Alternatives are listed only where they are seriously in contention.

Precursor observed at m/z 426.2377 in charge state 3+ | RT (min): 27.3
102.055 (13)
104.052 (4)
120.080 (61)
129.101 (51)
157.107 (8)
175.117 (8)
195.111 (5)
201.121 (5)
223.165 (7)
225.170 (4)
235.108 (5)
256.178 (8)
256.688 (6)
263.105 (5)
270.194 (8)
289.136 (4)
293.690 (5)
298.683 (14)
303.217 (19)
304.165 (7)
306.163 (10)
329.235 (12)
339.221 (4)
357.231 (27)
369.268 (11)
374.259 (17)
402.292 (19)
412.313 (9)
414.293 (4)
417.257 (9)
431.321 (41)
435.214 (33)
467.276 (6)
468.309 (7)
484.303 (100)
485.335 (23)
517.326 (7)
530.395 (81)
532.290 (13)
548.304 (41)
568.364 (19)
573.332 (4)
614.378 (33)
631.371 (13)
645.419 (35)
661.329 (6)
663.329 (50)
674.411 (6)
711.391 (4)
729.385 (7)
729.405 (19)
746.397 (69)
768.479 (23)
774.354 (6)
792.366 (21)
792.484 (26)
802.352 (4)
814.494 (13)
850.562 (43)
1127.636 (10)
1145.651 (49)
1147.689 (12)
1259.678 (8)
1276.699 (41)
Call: RLSKEDIERM - 99%
Modified residues: none
Molecular formula: C52H93N17O18S
Monoisotopic mass: 1275.6605 Da
Precursor error: +24.0 ppm
Cleavages seen: 8 of 9
Precursor neutral mass: 1275.691 Da
Order taken from the database: R1-L2
Fragment assignments: Imm-E 102.055; Imm-M 104.052; b2 270.194; y2-NH3 289.136; b5-H2O(2+) 298.683; y2 306.163; a3 329.235; b3-H2O 339.221; b3 357.231; y3 435.214; b4-NH3 468.309; b4 485.335; y4 548.304; b5 614.378; y5 663.329; b6-H2O 711.391; b6 729.385; y6-H2O 774.354; y6 792.366; b9 1127.636; parent 1276.699

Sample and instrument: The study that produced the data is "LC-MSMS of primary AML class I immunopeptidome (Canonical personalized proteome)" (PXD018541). Material from Homo sapiens was analysed. The sample: material: leukemic blasts; clinical group: acute myeloid leukemia; extract: MHC class I peptides. There was no protease digestion in this experiment. Measured on Q Exactive HF.